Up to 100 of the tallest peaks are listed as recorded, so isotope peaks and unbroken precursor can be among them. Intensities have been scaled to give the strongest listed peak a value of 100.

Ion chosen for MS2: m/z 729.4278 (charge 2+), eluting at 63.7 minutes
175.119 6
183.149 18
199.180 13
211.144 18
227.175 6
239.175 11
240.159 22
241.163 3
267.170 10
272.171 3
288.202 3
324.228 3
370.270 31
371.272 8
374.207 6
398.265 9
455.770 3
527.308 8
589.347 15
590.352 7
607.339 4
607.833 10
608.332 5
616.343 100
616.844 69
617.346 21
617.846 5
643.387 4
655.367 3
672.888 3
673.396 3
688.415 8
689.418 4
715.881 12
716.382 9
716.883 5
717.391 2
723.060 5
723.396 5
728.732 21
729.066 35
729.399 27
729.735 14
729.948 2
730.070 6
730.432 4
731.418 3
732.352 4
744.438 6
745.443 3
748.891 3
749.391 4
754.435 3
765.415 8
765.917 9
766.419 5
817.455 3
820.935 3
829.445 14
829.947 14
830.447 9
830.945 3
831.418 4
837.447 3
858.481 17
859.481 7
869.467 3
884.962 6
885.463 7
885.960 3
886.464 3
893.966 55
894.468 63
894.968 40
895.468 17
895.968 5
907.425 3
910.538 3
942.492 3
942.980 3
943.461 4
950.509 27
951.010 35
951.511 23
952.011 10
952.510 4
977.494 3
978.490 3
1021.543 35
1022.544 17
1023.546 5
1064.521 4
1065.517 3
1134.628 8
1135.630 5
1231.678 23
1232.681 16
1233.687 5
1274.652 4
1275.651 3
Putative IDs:
1. LLPLYNTNQLLR (99%)
PTMs: none | Chemical formula: C67H112N18O18 | Bond coverage: 9 of 11 | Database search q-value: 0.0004 | Protein's organism: Synechocystis sp. | Precursor neutral mass: 1456.841 Da | Residues whose order the peaks leave open: N8-L10
Peak identities:
| m/z | ion |
|---|---|
| 175.119 | y1 |
| 199.180 | a2 |
| 227.175 | b2 |
| 288.202 | y2 |
| 324.228 | b3 |
| 374.207 | int. PLY |
| 607.339 | y10-H2O²⁺ |
| 607.833 | y10-NH3²⁺ |
| 608.332 | y10-NH3²⁺ 13C |
| 616.343 | y10²⁺ |
| 616.844 | y10²⁺ 13C |
| 617.346 | y10²⁺ 13C2 |
| 617.846 | y10²⁺ 13C3 |
| 643.387 | y5 |
| 672.888 | y11²⁺ |
| 744.438 | y6 |
| 745.443 | y6 13C |
| 858.481 | y7 |
| 859.481 | y7 13C |
| 1021.543 | y8 |
| 1022.544 | y8 13C |
| 1023.546 | y8 13C2 |
| 1134.628 | y9 |
| 1135.630 | y9 13C |
| 1231.678 | y10 |
| 1232.681 | y10 13C |
| 1233.687 | y10 13C2 |

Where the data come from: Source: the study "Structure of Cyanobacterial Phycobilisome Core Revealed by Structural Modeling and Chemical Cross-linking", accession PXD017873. The sample derives from Synechocystis sp. PCC 6803 substr. GT-S. Conditions of this sample: treatment: BS3 chemical cross-linking. Proteins were cut into peptides with trypsin. Run on Q Exactive HF.